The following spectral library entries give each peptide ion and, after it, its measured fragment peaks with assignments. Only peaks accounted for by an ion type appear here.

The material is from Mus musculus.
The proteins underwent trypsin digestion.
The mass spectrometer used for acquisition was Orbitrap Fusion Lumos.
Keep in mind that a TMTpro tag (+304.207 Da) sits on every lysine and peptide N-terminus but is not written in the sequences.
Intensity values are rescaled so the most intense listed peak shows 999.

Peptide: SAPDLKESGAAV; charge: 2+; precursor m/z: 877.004
305.214, 690 [tag ion]
364.251, 190 [a1]
392.246, 999 [b1]
435.289, 209 [a2]
445.272, 106 [b2-H2O]
463.284, 815 [b2]
675.365, 867 [b4]
718.915, 126 [b8^2+]
762.466, 129 [internal LKES]
788.447, 277 [b5]
818.464, 441 [b11^2+]
965.557, 198 [y7]
1078.642, 305 [y8]
1290.723, 678 [y10]
1361.765, 206 [y11]
1536.892, 350 [a10]
1564.885, 703 [b10]
Probability correct: 99%

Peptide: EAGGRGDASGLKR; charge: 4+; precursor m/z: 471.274
112.087, 133 [immonium R-NH3]
157.108, 43 [y1-H2O]
158.092, 148 [y1-NH3]
175.119, 999 [y1]
305.214, 404 [tag ion]
389.266, 44 [y4^2+]
406.262, 108 [a1]
434.257, 751 [b1]
477.299, 65 [a2]
487.282, 44 [b2-H2O]
505.293, 232 [b2]
544.275, 70 [b9-H2O^2+]
562.314, 167 [b3]
590.393, 194 [y2-NH3]
601.322, 49 [b4-H2O]
619.335, 170 [b4]
623.860, 58 [y9-NH3^2+]
775.439, 103 [b5]
864.555, 61 [y5]
930.462, 64 [b7-NH3]
935.595, 503 [y6]
947.485, 433 [b7]
1018.521, 97 [b8]
1050.622, 52 [y7]
1077.561, 42 [a9]
1105.556, 85 [b9]
1107.641, 318 [y8]
1134.579, 131 [a10]
1162.573, 496 [b10]
1247.664, 130 [a11]
1275.669, 140 [b11]
1303.736, 126 [y10-NH3]
1360.757, 195 [y11-NH3]
1431.795, 194 [y12-NH3]
1448.823, 382 [y12]
Probability correct: 99%

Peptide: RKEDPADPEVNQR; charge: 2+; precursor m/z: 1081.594
175.118, 45 [y1]
227.101, 15 [internal PE]
303.177, 15 [y2]
400.193, 19 [y3-NH3]
440.214, 12 [internal PEVN]
461.315, 17 [b1]
516.287, 90 [y4]
724.372, 21 [y6-H2O]
725.358, 51 [y6-NH3]
742.382, 999 [y6]
823.956, 11 [b9^2+]
994.665, 19 [a3]
1008.473, 15 [y9-NH3]
1022.660, 36 [b3]
1025.499, 266 [y9]
1119.671, 10 [b4-H2O]
1120.658, 77 [b4-NH3]
1137.684, 656 [b4]
1140.529, 11 [y10]
1403.775, 60 [b7-NH3]
1420.801, 564 [b7]
1646.892, 12 [b9]
Probability correct: 99%

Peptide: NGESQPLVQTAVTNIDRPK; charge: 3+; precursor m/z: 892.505
305.214, 201 [tag ion]
419.258, 136 [b1]
451.320, 201 [y1]
548.373, 250 [y2]
605.322, 284 [b3]
692.355, 151 [b4]
704.474, 497 [y3]
792.418, 92 [a5]
802.400, 113 [b5-H2O]
820.413, 999 [b5]
917.465, 140 [b6]
1030.548, 214 [b7]
1046.627, 102 [y6]
1129.619, 182 [b8]
1147.677, 281 [y7]
1246.741, 217 [y8]
1317.783, 202 [y9]
1418.826, 277 [y10]
1546.887, 487 [y11]
1645.957, 205 [y12]
1856.092, 363 [y14]
Probability correct: 99%

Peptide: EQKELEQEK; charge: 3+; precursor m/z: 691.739
406.262, 134 [a1]
434.257, 646 [b1]
451.319, 999 [y1]
580.361, 460 [y2]
708.420, 606 [y3]
819.453, 170 [y4-H2O]
837.464, 561 [y4]
932.528, 114 [y5-H2O]
994.618, 254 [b3]
1061.583, 156 [y6-H2O]
1079.595, 358 [y6]
1095.663, 76 [a4]
1123.655, 911 [b4]
1208.749, 157 [a5]
1236.744, 440 [b5]
1337.791, 71 [a6]
1365.786, 459 [b6]
1493.841, 322 [b7]
1511.888, 127 [y7]
1622.891, 400 [b8]
Probability correct: 99%

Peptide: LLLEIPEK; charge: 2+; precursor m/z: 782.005
183.149, 56 [internal IP-CO]
211.144, 28 [internal IP]
305.214, 203 [tag ion]
356.216, 37 [internal LLE]
390.303, 171 [a1]
418.298, 497 [b1]
451.320, 300 [y1]
531.382, 352 [b2]
562.351, 27 [y2-H2O]
580.362, 50 [y2]
616.471, 34 [a3]
644.466, 260 [b3]
677.415, 999 [y3]
745.513, 72 [a4]
773.508, 805 [b4]
790.498, 200 [y4]
858.597, 68 [a5]
886.592, 385 [b5]
901.528, 24 [y5-H2O]
919.541, 85 [y5]
1032.624, 102 [y6]
1145.708, 78 [y7]
Probability correct: 99%